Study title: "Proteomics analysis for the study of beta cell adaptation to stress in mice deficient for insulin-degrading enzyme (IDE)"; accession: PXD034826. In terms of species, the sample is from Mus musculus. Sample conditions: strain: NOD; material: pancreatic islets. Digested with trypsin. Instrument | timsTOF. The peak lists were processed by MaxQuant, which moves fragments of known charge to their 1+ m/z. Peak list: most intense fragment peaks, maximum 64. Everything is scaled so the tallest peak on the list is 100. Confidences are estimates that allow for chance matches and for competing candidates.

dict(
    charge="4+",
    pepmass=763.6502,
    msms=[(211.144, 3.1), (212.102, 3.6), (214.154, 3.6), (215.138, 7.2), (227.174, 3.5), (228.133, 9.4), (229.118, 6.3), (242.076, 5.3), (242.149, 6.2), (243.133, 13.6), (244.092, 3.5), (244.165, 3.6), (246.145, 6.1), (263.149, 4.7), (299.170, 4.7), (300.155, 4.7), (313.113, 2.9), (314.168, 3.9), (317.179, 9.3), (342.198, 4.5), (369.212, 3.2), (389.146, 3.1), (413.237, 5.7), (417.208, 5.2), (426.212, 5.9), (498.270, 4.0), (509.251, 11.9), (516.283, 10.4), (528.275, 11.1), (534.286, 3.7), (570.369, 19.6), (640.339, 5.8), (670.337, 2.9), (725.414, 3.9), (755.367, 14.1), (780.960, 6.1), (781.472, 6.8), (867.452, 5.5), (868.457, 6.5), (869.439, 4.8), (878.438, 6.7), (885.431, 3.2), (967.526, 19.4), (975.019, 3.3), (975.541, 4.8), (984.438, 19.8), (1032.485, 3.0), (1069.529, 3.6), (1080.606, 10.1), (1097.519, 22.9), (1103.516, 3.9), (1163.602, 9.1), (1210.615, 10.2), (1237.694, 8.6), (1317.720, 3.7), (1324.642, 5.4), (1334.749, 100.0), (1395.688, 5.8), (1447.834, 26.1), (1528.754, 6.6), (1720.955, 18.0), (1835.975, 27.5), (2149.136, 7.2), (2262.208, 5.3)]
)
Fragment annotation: {"570.369": "y4", "1237.694": "y10", "413.237": "y10^3+", "1334.749": "y11", "1447.834": "y12", "780.960": "y13^2+", "1720.955": "y14", "1835.975": "y15", "2149.136": "y18", "2262.208": "y19", "1317.720": "y23^2+", "1032.485": "b11", "1103.516": "b12", "242.076": "b3-H2O", "313.113": "b4-H2O", "885.431": "b10-H2O", "211.144": "internal LP", "215.138": "internal TL", "227.174": "internal LL", "229.118": "internal LD", "243.133": "internal LE", "300.155": "internal ALD", "314.168": "internal LEA", "389.146": "internal LDC(cam)"}
Rank 1: DGSASGTTLLEALDC(cam)ILPPTRPTDK(cam)PLR
Match probability: 35%